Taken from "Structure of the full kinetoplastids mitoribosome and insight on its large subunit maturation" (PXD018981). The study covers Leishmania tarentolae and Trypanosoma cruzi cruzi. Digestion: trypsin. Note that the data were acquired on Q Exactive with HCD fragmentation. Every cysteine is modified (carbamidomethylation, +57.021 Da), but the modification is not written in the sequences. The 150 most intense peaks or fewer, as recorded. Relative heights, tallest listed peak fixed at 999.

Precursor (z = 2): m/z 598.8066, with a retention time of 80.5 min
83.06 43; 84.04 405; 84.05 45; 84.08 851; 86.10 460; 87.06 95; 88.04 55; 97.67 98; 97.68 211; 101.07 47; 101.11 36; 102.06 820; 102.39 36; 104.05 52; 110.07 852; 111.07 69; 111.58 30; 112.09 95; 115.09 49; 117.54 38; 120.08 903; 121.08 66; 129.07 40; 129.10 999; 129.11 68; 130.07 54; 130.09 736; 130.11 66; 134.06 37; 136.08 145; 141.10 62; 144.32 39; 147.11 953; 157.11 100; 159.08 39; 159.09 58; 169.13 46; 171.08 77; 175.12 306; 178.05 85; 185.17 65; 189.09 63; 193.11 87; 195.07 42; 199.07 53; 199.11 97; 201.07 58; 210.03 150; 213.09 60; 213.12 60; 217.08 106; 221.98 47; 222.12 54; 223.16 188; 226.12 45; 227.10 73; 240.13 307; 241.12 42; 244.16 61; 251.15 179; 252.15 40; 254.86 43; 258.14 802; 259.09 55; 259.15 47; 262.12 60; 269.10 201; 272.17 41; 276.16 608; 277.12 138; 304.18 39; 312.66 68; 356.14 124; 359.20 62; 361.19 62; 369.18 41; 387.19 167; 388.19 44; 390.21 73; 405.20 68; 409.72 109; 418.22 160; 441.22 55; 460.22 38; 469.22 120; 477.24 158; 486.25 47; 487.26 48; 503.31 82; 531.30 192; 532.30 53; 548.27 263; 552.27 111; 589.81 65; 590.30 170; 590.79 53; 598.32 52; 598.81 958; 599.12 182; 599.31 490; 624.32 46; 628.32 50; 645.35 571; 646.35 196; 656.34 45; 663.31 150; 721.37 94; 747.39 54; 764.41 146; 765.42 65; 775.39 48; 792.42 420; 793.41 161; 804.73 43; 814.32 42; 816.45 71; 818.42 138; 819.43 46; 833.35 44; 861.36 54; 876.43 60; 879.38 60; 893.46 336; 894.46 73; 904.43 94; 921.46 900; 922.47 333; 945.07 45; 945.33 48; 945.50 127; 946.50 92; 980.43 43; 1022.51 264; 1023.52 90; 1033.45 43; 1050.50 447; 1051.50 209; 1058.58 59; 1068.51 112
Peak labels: [(147.11, "y1"), (276.16, "y2"), (405.20, "y3"), (552.27, "y4"), (304.18, "b2"), (418.22, "b3"), (531.30, "b4"), (645.35, "b5"), (792.42, "b6"), (921.46, "b7"), (1050.50, "b8"), (129.10, "y1-H2O"), (130.09, "y1-NH3"), (258.14, "y2-H2O"), (387.19, "y3-H2O"), (628.32, "b5-NH3"), (775.39, "b6-NH3"), (904.43, "b7-NH3"), (129.11, "a1"), (503.31, "a4"), (893.46, "a7"), (1022.51, "a8"), (589.81, "p-H2O 2+"), (590.30, "p-NH3 2+"), (598.81, "p 2+"), (259.09, "internal-EE"), (262.12, "internal-FN"), (277.12, "internal-FE"), (84.04, "imm. E-H2O"), (84.08, "imm. K-NH3"), (86.10, "imm. L/I"), (87.06, "imm. N"), (101.11, "imm. K"), (102.06, "imm. E"), (112.09, "imm. R-NH3"), (120.08, "imm. F"), (121.08, "imm. F 13C"), (388.19, "y3-H2O 13C"), (532.30, "b4 13C"), (590.79, "p-NH3 2+ 13C"), (599.31, "p 2+ 13C"), (646.35, "b5 13C"), (894.46, "a7 13C"), (922.47, "b7 13C"), (1023.52, "a8 13C"), (1051.50, "b8 13C")]
Sequence: RFNLNFEEK
ID confidence: 99%
Intensity explained: 64%
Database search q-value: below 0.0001
Neutral mass: 1195.599 Da
Order not shown by the fragments: R1-F2